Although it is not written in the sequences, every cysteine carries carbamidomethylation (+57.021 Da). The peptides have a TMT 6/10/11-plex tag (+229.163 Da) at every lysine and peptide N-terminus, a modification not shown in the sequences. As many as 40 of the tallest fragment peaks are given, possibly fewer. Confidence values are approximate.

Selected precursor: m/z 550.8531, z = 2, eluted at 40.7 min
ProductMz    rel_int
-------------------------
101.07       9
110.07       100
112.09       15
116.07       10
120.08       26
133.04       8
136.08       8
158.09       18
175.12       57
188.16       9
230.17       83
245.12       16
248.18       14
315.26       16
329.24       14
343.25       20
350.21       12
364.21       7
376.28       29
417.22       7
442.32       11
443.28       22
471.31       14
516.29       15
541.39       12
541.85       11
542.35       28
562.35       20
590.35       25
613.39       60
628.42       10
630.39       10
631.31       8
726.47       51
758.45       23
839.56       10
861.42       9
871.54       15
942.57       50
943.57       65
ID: LQAALISR, probability 99%
Modified residues: only the fixed ones | Backbone bonds with an ion: 7 of 7 | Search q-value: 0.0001 | From protein: Golgin subfamily B member 1 (GOLGB1, Q14789) | Location: 1485-1492 | Precursor neutral mass: 1099.692 Da
Peaks accounted for: 175.12 y(1) +R; 630.39 y(6); 758.45 y(7) +Q; 343.25 b(1) +L; 471.31 b(2) +Q; 542.35 b(3) +A; 613.39 b(4) +A; 726.47 b(5) +L; 839.56 b(6) +I; 158.09 y(1)-NH3; 245.12 y(2)-NH3; 315.26 a(1); 541.85 prec-H2O^2+; 101.07 immonium Q; 112.09 immonium R-NH3; 230.17 cleaved tag

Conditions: The sample material stems from Homo sapiens. Conditions of this sample: strain: A549; material: cells; time: 3 days after transfection; medium: DMEM with 10% fetal calf serum; mixed conditions: siControl and siKMT9alpha knock-down, 4 replicates each. The sample was digested using trypsin. Instrument: Q Exactive, HCD.